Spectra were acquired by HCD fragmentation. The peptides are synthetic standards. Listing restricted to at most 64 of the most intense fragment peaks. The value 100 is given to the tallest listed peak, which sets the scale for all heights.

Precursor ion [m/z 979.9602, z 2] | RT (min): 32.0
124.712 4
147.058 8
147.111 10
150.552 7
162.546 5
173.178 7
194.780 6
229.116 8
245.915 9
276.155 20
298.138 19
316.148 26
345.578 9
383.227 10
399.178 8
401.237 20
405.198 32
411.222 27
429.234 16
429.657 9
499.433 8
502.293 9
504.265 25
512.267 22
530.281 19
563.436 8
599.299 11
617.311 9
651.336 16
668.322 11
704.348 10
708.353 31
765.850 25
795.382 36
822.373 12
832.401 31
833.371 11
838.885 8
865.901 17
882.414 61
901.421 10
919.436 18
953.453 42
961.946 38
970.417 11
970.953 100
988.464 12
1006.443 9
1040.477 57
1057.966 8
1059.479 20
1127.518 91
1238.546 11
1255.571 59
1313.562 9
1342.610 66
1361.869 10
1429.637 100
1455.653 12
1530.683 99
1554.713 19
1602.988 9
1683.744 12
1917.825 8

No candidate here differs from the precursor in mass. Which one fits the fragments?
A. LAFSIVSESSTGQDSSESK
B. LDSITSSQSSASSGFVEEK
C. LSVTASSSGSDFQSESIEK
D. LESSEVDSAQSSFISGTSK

B - LDSITSSQSSASSGFVEEK.

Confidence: 99%
Identified fragments:
y1	147.11
y2	276.16
y3	405.20
y4	504.27
y5	651.34
y6	708.35
y7	795.38
y8	882.41
y9	953.45
y10	1040.48
y11	1127.52
y12	1255.57
y13	1342.61
y14	1429.64
y15	1530.68
y15(2+)	765.85
y17(2+)	865.90
b2	229.12
b3	316.15
b4	429.23
b5	530.28
b6	617.31
b7	704.35
b8	832.40
b9	919.44
b15	1455.65
b16	1554.71
b17	1683.74
y12-17	1238.55
b3-18	298.14
b4-18	411.22
b5-18	512.27
b6-18	599.30
b9-18	901.42
b10-18	988.46
b11-18	1059.48
a4	401.24
precursor-18(2+)	970.95